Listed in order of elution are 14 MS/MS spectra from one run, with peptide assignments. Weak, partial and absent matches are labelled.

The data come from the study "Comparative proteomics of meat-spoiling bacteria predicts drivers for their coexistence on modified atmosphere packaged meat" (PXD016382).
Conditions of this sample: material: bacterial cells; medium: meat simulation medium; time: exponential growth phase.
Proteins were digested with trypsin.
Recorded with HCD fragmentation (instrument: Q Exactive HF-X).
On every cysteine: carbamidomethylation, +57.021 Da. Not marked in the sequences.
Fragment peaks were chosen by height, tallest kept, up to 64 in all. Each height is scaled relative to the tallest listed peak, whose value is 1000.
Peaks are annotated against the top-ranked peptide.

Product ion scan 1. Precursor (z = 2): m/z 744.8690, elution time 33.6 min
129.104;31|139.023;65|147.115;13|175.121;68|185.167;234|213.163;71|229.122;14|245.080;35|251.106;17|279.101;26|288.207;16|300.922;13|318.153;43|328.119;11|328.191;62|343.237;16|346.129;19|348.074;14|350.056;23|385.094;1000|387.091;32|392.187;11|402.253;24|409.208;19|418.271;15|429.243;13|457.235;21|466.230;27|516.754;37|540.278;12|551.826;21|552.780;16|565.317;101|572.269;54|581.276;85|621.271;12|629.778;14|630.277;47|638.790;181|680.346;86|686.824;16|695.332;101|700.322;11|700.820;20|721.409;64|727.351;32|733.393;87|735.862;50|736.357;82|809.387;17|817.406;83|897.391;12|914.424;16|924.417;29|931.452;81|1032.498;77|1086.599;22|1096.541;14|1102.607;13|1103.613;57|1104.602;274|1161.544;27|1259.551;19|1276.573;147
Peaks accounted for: 175.121 y1 +R, 288.207 y2 +L, 402.253 y3 +N, 565.317 y4 +Y, 680.346 y5 +D, 817.406 y6 +H, 409.208 y6^2, 931.452 y7 +N, 466.230 y7^2, 1032.498 y8 +T, 516.754 y8^2, 1161.544 y9 +E, 581.276 y9^2, 1276.573 y10 +D, 638.790 y10^2, 695.332 y11^2 +I, 213.163 b2 +VI, 328.191 b3 +D, 457.235 b4 +E, 809.387 b7 +TNH, 924.417 b8 +D, 914.424 y7-NH3, 572.269 y9-H2O^2, 1259.551 y10-NH3, 630.277 y10-NH3^2, 686.824 y11-NH3^2, 540.278 b5-H2O, 185.167 a2, 429.243 a4, 735.862 p-H2O^2, 736.357 p-NH3^2, 229.122 internal ID, 245.080 internal DE, 251.106 internal DY-CO, 279.101 internal DY, 328.119 internal DET-H2O, 346.129 internal DET
Putative peptide: VIDETNHDYNLR (confident)
Modifications: none | Elemental formula: C63H97N19O23 | Precursor error: +15.4 ppm

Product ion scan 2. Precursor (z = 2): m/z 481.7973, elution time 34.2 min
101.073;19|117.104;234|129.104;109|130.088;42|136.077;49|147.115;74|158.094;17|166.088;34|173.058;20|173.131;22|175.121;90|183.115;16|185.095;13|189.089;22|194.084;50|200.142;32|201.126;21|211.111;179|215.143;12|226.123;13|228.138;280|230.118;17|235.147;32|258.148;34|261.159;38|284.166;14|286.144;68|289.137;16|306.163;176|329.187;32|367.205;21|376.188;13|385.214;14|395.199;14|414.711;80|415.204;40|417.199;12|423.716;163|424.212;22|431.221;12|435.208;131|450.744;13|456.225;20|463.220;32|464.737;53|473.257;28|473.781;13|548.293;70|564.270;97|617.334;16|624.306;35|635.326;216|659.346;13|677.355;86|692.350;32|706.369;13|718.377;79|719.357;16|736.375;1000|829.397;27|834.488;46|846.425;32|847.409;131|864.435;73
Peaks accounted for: 147.115 y1 +K, 834.488 y8, 130.088 y1-NH3, 215.143 y4-NH3^2
Putative peptide: KGSLMVTVK (tentative)

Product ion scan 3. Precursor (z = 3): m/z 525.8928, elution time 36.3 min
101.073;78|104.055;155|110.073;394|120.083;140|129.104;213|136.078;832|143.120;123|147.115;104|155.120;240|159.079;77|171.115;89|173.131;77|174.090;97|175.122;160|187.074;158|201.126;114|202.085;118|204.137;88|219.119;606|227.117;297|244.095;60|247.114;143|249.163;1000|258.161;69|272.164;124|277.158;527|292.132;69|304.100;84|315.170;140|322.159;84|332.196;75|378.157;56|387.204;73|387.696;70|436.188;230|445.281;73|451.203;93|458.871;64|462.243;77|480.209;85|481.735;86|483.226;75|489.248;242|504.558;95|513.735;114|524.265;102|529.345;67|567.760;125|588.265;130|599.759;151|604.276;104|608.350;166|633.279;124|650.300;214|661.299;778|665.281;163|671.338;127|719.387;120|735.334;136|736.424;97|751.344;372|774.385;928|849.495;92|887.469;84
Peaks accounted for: 175.122 y1 +R, 322.159 y2 +M[+15.9949], 451.203 y3 +E, 588.265 y4 +H, 735.334 y5 +F, 513.735 y7^2 +YQ, 599.759 y9^2 +GD, 665.281 y10^2 +M, 247.114 b2 +M[+15.9949]V, 378.157 b3 +M, 258.161 y2-CH4SO, 387.204 y3-CH4SO, 524.265 y4-CH4SO, 671.338 y5-CH4SO, 481.735 y7-CH4SO^2, 567.760 y9-CH4SO^2, 633.279 y10-CH4SO^2, 219.119 a2, 504.558 p-CH4SO^3, 304.100 internal MGD, 101.073 Q immonium, 104.055 M immonium, 110.073 H immonium, 120.083 F immonium, 136.078 Y immonium
Putative peptide: M[+15.9949]VMGDYQFHEM[+15.9949]R (confident)
Modifications: oxidation on M1 and oxidation on M11 | Elemental formula: C66H98N18O21S3 | Precursor error: +15.8 ppm

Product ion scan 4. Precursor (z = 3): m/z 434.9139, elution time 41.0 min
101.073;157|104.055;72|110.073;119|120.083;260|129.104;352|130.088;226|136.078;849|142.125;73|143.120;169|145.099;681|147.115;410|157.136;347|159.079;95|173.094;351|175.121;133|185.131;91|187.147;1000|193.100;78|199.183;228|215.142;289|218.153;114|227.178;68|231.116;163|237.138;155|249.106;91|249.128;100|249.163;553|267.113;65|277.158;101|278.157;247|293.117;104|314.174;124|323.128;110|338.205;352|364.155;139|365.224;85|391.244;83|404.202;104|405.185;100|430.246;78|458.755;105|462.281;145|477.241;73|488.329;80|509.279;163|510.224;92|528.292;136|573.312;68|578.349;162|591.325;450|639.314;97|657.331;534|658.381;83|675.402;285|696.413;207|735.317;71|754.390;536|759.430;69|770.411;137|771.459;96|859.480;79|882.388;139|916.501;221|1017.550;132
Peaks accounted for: 147.115 y1 +K, 187.147 y3^2 +LI, 696.413 y6 +GEH, 859.480 y7 +Y, 430.246 y7^2, 916.501 y8 +G, 458.755 y8^2, 1017.550 y9 +T, 509.279 y9^2, 173.094 b2 +TA, 129.104 y1-H2O, 130.088 y1-NH3, 145.099 a2, 110.073 H immonium, 136.078 Y immonium
Putative peptide: TAITGYGEHLIK (confident)
Modifications: none | Elemental formula: C59H95N15O18 | Precursor error: +16.8 ppm

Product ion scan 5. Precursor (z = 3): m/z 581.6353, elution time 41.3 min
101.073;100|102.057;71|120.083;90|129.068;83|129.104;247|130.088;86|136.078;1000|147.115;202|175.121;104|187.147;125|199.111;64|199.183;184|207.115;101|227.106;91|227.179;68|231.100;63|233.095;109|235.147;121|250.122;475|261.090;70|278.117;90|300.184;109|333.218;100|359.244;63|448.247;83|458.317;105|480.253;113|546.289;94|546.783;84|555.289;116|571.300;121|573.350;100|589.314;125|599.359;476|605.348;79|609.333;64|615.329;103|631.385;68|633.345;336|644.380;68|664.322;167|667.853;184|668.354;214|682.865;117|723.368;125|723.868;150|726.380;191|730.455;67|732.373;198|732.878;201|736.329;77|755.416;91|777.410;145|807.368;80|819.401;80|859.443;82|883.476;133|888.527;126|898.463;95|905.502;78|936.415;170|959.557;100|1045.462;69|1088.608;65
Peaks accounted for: 147.115 y1 +K, 631.385 y5, 730.455 y6 +V, 888.527 y8 +SA, 959.557 y9 +A, 1088.608 y10 +E, 609.333 y11^2 +E, 682.865 y12^2 +F, 726.380 y13^2 +S, 129.068 b2 +AG, 129.104 y1-H2O, 130.088 y1-NH3, 101.073 a2, 102.057 E immonium, 120.083 F immonium, 136.078 Y immonium
Putative peptide: AGYSFEEASAVEQVKK (confident)
Modifications: none | Elemental formula: C77H119N19O27 | Precursor error: +18.2 ppm
Looks chimeric with: NYETEAQKLTDDSVK (3+, m/z 580.96): 278.117 b2, 333.218 y3, 448.247 y4, 664.322 y6, 777.410 y7, 905.502 y8

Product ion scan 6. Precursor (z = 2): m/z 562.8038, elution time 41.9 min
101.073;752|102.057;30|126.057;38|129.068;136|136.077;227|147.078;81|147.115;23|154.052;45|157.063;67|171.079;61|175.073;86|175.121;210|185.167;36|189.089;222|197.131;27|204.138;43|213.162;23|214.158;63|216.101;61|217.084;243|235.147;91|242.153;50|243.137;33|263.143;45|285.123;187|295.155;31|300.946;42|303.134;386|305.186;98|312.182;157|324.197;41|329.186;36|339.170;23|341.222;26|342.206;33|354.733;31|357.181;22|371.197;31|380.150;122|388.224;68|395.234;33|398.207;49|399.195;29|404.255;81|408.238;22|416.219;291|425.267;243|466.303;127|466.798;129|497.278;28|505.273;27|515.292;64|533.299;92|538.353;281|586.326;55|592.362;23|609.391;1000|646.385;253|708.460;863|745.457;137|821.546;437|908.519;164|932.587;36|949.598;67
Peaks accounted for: 147.115 y1 +K, 204.138 y2 +G, 305.186 y3 +T, 404.255 y4 +V, 533.299 y5 +E, 646.385 y6 +I, 745.457 y7 +V, 908.519 y8 +Y, 217.084 b2 +SE, 380.150 b3 +Y, 515.292 y5-H2O, 189.089 a2, 324.197 internal VIE-H2O, 342.206 internal VIE, 505.273 internal EYVI, 102.057 E immonium, 136.077 Y immonium
Putative peptide: SEYVIEVTGK (confident)
Modifications: none | Elemental formula: C50H81N11O18 | Precursor error: +15.1 ppm
Looks chimeric with: SSQLVAIIHR (2+, m/z 562.34): 175.073 b2, 175.121 y1, 303.134 b3, 312.182 y2, 416.219 b4, 425.267 y3, 538.353 y4, 586.326 b6, 609.391 y5, 708.460 y6, 821.546 y7

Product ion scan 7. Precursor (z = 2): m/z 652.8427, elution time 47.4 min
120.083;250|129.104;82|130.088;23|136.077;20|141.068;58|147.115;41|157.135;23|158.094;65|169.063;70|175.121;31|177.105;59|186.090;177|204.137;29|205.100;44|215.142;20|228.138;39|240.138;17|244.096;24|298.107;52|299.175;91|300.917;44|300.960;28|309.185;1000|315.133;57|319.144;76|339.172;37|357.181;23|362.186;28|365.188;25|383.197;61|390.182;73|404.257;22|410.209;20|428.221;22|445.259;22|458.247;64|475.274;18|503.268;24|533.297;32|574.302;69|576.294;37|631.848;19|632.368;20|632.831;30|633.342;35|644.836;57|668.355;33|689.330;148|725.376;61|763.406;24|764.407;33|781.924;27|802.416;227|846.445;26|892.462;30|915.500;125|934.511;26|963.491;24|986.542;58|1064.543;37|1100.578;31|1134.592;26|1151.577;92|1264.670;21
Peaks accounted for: 175.121 y1 +R, 445.259 y4 +QAA, 574.302 y5 +E, 689.330 y6 +D, 802.416 y7 +L, 915.500 y8 +L, 986.542 y9 +A, 1100.578 y10 +N, 205.100 b2 +GF, 319.144 b3 +N, 390.182 b4 +A, 503.268 b5 +L, 158.094 y1-NH3, 177.105 a2, 362.186 a4, 475.274 a5, 299.175 internal NAL, 120.083 F immonium
Putative peptide: GFNALLDEQAAR (confident)
Modifications: none | Elemental formula: C56H89N17O19 | Precursor error: +14.4 ppm

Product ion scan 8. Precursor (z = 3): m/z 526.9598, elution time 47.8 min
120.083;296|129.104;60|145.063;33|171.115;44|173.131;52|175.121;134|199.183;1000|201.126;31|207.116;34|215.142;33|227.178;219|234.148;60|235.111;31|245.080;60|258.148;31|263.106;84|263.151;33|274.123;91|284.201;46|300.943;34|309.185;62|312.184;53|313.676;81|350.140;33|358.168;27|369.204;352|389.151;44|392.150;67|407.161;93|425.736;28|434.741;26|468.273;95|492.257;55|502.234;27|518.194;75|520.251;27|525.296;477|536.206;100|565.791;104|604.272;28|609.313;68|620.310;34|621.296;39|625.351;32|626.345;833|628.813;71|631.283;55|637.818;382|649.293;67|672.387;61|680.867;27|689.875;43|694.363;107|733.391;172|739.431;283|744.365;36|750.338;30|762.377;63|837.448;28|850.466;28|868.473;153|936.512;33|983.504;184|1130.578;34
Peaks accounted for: 234.148 y2 +SK, 837.448 y7, 936.512 y8 +V, 625.351 y11^2 +GQK, 689.875 y12^2 +E, 733.391 y13^2 +S, 201.126 b2 +IS, 129.104 y1-H2O, 680.867 y12-H2O^2, 173.131 a2, 120.083 F immonium
Putative peptide: ISEGQKVDFDLLSK (fairly confident)
Modifications: none | Elemental formula: C70H115N17O24 | Precursor error: +17.4 ppm

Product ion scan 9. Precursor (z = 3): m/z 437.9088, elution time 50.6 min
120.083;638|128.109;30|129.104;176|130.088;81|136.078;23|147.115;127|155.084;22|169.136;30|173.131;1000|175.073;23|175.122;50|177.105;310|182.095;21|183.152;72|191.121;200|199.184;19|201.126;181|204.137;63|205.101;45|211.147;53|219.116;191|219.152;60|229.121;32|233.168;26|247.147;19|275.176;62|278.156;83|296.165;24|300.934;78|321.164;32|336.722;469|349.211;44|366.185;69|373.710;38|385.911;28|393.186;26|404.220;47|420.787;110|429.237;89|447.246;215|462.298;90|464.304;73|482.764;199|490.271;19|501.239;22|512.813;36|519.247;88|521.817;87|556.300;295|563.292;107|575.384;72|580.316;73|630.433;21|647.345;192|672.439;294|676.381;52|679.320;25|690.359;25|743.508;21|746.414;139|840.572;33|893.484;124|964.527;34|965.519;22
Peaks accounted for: 147.115 y1 +K, 204.137 y2 +G, 275.176 y3 +A, 404.220 y4 +E, 519.247 y5 +D, 647.345 y6 +K, 746.414 y7 +V, 373.710 y7^2, 893.484 y8 +F, 447.246 y8^2, 964.527 y9 +A, 482.764 y9^2, 556.300 y10^2 +F, 201.126 b2 +SL, 129.104 y1-H2O, 130.088 y1-NH3, 501.239 y5-H2O, 173.131 a2, 191.121 internal FA-CO, 219.116 internal FA, 219.152 internal FV-CO, 247.147 internal FV, 366.185 internal FAF, 490.271 internal FVKD, 120.083 F immonium
Putative peptide: SLFAFVKDEAGK (confident)
Modifications: none | Elemental formula: C61H94N14O18 | Precursor error: +13.3 ppm
Looks chimeric with: GFPLLTTK (2+, m/z 438.77): 205.101 b2, 349.211 y3, 462.298 y4, 575.384 y5, 672.439 y6

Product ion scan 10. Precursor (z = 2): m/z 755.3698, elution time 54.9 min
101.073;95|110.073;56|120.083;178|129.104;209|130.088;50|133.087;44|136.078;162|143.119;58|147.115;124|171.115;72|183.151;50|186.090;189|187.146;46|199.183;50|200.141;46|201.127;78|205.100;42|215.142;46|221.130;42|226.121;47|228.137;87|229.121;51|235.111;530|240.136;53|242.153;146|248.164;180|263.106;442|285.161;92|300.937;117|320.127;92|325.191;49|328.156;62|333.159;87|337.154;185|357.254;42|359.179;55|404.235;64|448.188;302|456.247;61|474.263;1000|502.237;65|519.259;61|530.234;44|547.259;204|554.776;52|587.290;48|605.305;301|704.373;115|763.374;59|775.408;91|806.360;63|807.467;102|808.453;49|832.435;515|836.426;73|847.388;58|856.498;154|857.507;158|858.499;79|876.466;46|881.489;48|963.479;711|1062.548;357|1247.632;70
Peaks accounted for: 147.115 y1 +K, 248.164 y2 +T, 474.263 y4 +PE, 605.305 y5 +M, 704.373 y6 +V, 775.408 y7 +A, 832.435 y8 +G, 963.479 y9 +M, 1062.548 y10 +V, 1247.632 y12 +GQ, 263.106 b2 +DF, 320.127 b3 +G, 448.188 b4 +Q, 547.259 b5 +V, 806.360 b8 +MGA, 129.104 y1-H2O, 130.088 y1-NH3, 456.247 y4-H2O, 587.290 y5-H2O, 530.234 b5-NH3, 235.111 a2, 143.119 internal AV-CO, 171.115 internal AV, 186.090 internal GQ, 200.141 internal QV-CO, 205.100 internal FG, 228.137 internal QV, 285.161 internal GQV, 328.156 internal PET, 333.159 internal FGQ, 359.179 internal QVM, 101.073 Q immonium, 120.083 F immonium
Putative peptide: DFGQVMGAVMPETK (confident)
Modifications: none | Elemental formula: C65H104N16O21S2 | Precursor error: +16.4 ppm

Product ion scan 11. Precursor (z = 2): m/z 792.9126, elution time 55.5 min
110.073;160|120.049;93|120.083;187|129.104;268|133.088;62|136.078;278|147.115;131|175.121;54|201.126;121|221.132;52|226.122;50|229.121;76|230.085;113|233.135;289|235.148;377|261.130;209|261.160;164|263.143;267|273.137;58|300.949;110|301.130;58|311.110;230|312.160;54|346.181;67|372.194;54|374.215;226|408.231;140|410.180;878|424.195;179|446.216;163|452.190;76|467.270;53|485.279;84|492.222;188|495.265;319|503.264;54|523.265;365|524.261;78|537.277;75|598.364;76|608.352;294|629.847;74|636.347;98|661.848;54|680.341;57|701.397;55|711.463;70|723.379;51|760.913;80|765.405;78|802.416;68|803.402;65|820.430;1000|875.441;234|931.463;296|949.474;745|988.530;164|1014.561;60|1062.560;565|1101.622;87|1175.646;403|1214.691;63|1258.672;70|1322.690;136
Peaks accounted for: 147.115 y1 +K, 261.160 y2 +N, 408.231 y3 +F, 495.265 y4 +S, 608.352 y5 +L, 723.379 y6 +D, 820.430 y7 +P, 949.474 y8 +E, 1062.560 y9 +I, 1175.646 y10 +L, 1322.690 y11 +M[+15.9949], 661.848 y11^2, 263.143 b2 +VY, 410.180 b3 +M[+15.9949], 523.265 b4 +L, 636.347 b5 +I, 765.405 b6 +E, 129.104 y1-H2O, 802.416 y7-H2O, 803.402 y7-NH3, 931.463 y8-H2O, 629.847 y11-CH4SO^2, 346.181 b3-CH4SO, 701.397 b6-CH4SO, 235.148 a2, 760.913 p-CH4SO^2, 201.126 internal LS, 229.121 internal DL, 233.135 internal M[+15.9949]L-CO, 261.130 internal M[+15.9949]L, 311.110 internal YM[+15.9949], 374.215 internal M[+15.9949]LI, 424.195 internal YM[+15.9949]L, 503.264 internal M[+15.9949]LIE, 120.083 F immonium, 136.078 Y immonium
Putative peptide: VYM[+15.9949]LIEPDLSFNK (confident)
Modifications: oxidation on M3 | Elemental formula: C73H113N15O22S | Precursor error: +12.7 ppm

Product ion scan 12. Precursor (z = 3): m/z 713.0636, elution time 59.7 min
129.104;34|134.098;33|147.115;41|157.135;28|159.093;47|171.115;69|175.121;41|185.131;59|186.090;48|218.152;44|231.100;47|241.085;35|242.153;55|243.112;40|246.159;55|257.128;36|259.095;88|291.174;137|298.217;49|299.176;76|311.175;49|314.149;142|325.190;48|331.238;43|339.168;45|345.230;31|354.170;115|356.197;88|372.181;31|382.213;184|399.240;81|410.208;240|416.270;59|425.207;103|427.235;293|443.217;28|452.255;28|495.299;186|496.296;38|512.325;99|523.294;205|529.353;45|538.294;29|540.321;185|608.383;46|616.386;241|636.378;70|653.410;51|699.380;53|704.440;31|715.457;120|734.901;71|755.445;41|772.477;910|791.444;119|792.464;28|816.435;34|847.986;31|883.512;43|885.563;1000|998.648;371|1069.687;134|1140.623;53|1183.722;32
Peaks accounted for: 147.115 y1 +K, 218.152 y2 +A, 331.238 y3 +L, 755.445 y7, 883.512 y8 +Q, 1140.623 y10 +EQ, 699.380 y13^2 +ASV, 734.901 y14^2 +A, 791.444 y15^2 +L, 847.986 y16^2 +I, 259.095 b2 +EE, 372.181 b3 +L, 443.217 b4 +A, 129.104 y1-H2O, 241.085 b2-H2O, 354.170 b3-H2O, 425.207 b4-H2O, 538.294 b5-H2O, 231.100 a2
Putative peptide: EELAILAASVEQQSSHILAK (fairly confident)
Modifications: none | Elemental formula: C93H157N25O32 | Precursor error: +12.3 ppm
Looks chimeric with: LGANAILGVSIAVAR (2+, m/z 712.94): 171.115 b2, 175.121 y1, 242.153 b3, 246.159 y2, 345.230 y3, 356.197 b4, 416.270 y4, 427.235 b5, 529.353 y5, 540.321 b6, 616.386 y6, 653.410 b7, 715.457 y7, 772.477 y8, 885.563 y9, 998.648 y10, 1069.687 y11

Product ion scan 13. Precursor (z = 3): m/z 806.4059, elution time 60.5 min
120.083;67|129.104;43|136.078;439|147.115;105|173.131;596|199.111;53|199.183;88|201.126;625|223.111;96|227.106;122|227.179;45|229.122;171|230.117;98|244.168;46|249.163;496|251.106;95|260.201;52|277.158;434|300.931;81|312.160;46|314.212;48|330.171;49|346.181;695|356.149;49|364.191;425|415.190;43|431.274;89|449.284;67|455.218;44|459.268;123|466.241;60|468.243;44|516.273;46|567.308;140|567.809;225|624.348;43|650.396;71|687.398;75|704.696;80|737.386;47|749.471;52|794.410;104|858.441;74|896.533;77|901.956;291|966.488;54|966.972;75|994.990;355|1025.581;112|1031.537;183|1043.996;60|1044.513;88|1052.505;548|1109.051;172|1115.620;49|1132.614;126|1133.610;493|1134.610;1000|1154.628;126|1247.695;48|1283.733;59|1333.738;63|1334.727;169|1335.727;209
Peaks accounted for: 687.398 y5, 737.386 y12^2, 794.410 y13^2 +N, 858.441 y14^2 +Q, 901.956 y15^2 +S, 966.488 y16^2 +E, 994.990 y17^2 +G, 1052.505 y18^2 +D, 1109.051 y19^2 +I, 201.126 b2 +SL, 314.212 b3 +I, 1043.996 y18-NH3^2, 173.131 a2, 415.190 internal IDGE
Putative peptide: SLIDGESQNLNEMIADLENRR (fairly confident)
Modifications: none | Elemental formula: C98H165N31O38S | Precursor error: +12.7 ppm
Looks chimeric with: DLTQEEFVNYLIK (2+, m/z 806.43): 147.115 y1, 229.122 b2, 260.201 y2, 330.171 b3, 650.396 y5, 749.471 y6, 896.533 y7, 1025.581 y8, 1154.628 y9

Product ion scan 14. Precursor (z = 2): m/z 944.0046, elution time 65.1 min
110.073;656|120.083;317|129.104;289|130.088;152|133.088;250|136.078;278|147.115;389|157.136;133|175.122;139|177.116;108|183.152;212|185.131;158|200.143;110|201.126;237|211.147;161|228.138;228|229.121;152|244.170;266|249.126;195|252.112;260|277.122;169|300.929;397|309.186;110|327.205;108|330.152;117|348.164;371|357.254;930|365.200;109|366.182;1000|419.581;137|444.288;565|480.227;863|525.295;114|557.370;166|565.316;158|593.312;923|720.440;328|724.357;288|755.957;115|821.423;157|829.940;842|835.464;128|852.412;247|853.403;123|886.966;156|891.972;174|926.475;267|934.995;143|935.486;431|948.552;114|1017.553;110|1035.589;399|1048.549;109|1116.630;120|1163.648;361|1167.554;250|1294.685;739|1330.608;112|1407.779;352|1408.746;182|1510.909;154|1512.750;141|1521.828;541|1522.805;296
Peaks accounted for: 147.115 y1 +K, 357.254 y3 +PL, 444.288 y4 +S, 557.370 y5 +L, 720.440 y6 +Y, 835.464 y7 +D, 948.552 y8 +L, 1035.589 y9 +S, 1163.648 y10 +Q, 1294.685 y11 +M, 1407.779 y12 +L, 1521.828 y13 +N, 829.940 y14^2 +H, 229.121 b2 +DI, 366.182 b3 +H, 480.227 b4 +N, 593.312 b5 +L, 724.357 b6 +M, 852.412 b7 +Q, 1167.554 b10 +SLD, 1330.608 b11 +Y, 129.104 y1-H2O, 130.088 y1-NH3, 821.423 y14-NH3^2, 1512.750 b13-H2O, 201.126 a2, 565.316 a5, 934.995 p-H2O^2, 935.486 p-NH3^2, 183.152 internal PL-CO, 200.143 internal NL-CO, 211.147 internal PL, 228.138 internal NL, 252.112 internal HN, 365.200 internal IHN, 110.073 H immonium, 136.078 Y immonium
Putative peptide: DIHNLMQSLDYLSPLK (confident)
Modifications: none | Elemental formula: C84H135N21O26S | Precursor error: +17.9 ppm